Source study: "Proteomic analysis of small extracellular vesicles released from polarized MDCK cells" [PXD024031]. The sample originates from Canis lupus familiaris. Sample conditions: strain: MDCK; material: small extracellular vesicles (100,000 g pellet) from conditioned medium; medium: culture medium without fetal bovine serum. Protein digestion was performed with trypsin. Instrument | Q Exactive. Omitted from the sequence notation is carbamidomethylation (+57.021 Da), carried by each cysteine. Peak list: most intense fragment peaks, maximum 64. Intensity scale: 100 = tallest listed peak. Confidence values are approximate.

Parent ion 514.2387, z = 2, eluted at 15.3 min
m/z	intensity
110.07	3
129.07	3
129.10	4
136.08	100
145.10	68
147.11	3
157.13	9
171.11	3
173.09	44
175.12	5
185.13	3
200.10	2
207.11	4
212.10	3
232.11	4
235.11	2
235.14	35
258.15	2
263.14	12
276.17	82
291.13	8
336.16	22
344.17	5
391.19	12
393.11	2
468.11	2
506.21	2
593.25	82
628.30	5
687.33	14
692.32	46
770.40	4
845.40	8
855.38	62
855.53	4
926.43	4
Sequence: TAYVSDDTR
Match confidence: 99%
Other candidates: n/a
Modifications: none
Elemental formula: C42H66N12O18
Calculated monoisotopic mass: 1026.4618 Da
Mass error: +1.0 ppm
Intensity explained: 86%
Backbone bonds with an ion: 6 of 8
Observed mass: 1026.463 Da
Peak assignments: 136.08 = imm. Y | 145.10 = a2 | 173.09 = b2 | 175.12 = y1 | 207.11 = internal-AY-CO | 235.11 = internal-AY | 235.14 = internal-YV-CO | 263.14 = internal-YV | 276.17 = y2 | 336.16 = b3 | 391.19 = y3 | 593.25 = y5 | 692.32 = y6 | 855.38 = y7